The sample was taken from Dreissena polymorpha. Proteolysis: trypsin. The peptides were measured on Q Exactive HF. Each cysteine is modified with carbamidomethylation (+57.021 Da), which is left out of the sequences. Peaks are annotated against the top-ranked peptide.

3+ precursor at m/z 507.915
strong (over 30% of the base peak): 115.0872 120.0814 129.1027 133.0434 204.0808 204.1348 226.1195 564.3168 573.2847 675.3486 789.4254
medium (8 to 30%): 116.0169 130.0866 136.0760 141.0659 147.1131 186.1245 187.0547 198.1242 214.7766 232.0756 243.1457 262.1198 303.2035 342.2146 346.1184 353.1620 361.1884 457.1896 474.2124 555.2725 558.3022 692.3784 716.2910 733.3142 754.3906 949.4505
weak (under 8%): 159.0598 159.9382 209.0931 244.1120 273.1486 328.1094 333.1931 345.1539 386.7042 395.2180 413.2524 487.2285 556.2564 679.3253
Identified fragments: 147.1131 is y1, 204.1348 is y2, 303.2035 is y3, 564.3168 is y6, 692.3784 is y7, 789.4254 is y8, 395.2180 is y8++, 949.4505 is y9, 232.0756 is b2, 346.1184 is b3, 474.2124 is b4, 573.2847 is b5, 733.3142 is b6, 129.1027 is y1-H2O, 130.0866 is y1-NH3, 186.1245 is y2-H2O, 675.3486 is y7-NH3, 386.7042 is y8-NH3++, 328.1094 is b3-H2O, 457.1896 is b4-NH3, 555.2725 is b5-H2O, 556.2564 is b5-NH3, 716.2910 is b6-NH3, 133.0434 is a1, 204.0808 is a2, 198.1242 is internal PQ-CO, 226.1195 is internal PQ, 243.1457 is internal NK, 262.1198 is internal GGF, 342.2146 is internal NKV, 361.1884 is internal GGFV, 413.2524 is internal ANKV, 487.2285 is internal PQGGF, 120.0814 is F immonium
What it could be:
1. CANKVCPQGGFVGK - 0.99
Mods: only the fixed ones
Calculated monoisotopic mass: 1520.7228 Da
Matched intensity: 83%
Bond coverage: 10 of 13
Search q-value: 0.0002
From protein: Metalloendopeptidase (DPMN_149958, A0A9D4FCS7)
Protein's organism: Dreissena polymorpha
Order not shown by the fragments: C1-A2, G9-F11